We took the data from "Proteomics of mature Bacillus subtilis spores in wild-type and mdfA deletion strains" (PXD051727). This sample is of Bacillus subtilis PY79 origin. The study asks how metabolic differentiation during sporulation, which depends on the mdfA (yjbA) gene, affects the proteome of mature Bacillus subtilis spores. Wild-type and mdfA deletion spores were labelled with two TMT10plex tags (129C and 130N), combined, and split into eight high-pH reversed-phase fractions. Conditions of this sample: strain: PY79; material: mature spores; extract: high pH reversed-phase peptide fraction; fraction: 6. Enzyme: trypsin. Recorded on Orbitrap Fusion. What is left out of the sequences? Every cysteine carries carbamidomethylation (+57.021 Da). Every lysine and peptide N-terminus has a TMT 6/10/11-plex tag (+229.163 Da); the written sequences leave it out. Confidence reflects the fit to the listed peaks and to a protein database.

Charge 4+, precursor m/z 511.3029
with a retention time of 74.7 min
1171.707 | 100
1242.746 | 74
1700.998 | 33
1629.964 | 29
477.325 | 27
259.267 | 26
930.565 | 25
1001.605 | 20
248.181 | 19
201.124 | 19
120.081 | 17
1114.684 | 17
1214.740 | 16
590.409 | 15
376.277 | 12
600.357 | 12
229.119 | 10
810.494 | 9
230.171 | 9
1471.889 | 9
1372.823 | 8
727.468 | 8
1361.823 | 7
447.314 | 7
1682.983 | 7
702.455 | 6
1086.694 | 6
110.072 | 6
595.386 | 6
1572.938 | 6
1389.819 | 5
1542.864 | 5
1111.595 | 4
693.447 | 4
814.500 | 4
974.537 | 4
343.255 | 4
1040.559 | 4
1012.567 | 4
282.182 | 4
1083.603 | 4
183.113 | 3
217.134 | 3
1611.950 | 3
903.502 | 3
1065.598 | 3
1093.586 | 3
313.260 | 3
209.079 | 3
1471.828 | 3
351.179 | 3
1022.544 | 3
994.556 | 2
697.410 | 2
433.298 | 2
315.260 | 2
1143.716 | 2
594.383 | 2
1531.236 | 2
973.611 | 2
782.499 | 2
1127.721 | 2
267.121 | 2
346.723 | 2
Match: IDIAGTVESISHITK
How sure: very high, 99%
Close rivals: none found
Calculated monoisotopic mass: 2041.1825 Da
Share of listed intensity explained: 13%
Cleavages seen: 7 of 14
Taxon: Bacillus subtilis
Measured neutral mass: 2041.182 Da
Ions assigned:
1171.707 | 100 (none)
1242.746 | 74 (none)
1700.998 | 33 (none)
1629.964 | 29 (none)
477.325 | 27 (y2)
259.267 | 26 (none)
930.565 | 25 (none)
1001.605 | 20 (none)
248.181 | 19 (none)
201.124 | 19 (none)
120.081 | 17 (none)
1114.684 | 17 (none)
1214.740 | 16 (none)
590.409 | 15 (y3)
376.277 | 12 (y1)
600.357 | 12 (none)
229.119 | 10 (none)
810.494 | 9 (none)
230.171 | 9 (intact tag)
1471.889 | 9 (none)
1372.823 | 8 (none)
727.468 | 8 (y4)
1361.823 | 7 (none)
447.314 | 7 (none)
1682.983 | 7 (none)
702.455 | 6 (none)
1086.694 | 6 (none)
110.072 | 6 (imm H)
595.386 | 6 (none)
1572.938 | 6 (none)
1389.819 | 5 (none)
1542.864 | 5 (none)
1111.595 | 4 (none)
693.447 | 4 (none)
814.500 | 4 (y5)
974.537 | 4 (none)
343.255 | 4 (b1)
1040.559 | 4 (none)
1012.567 | 4 (none)
282.182 | 4 (none)
1083.603 | 4 (none)
183.113 | 3 (none)
217.134 | 3 (none)
1611.950 | 3 (none)
903.502 | 3 (none)
1065.598 | 3 (none)
1093.586 | 3 (none)
313.260 | 3 (none)
209.079 | 3 (none)
1471.828 | 3 (y12)
351.179 | 3 (none)
1022.544 | 3 (none)
994.556 | 2 (none)
697.410 | 2 (none)
433.298 | 2 (none)
315.260 | 2 (a1)
1143.716 | 2 (none)
594.383 | 2 (none)
1531.236 | 2 (none)
973.611 | 2 (none)
782.499 | 2 (none)
1127.721 | 2 (none)
267.121 | 2 (none)
346.723 | 2 (none)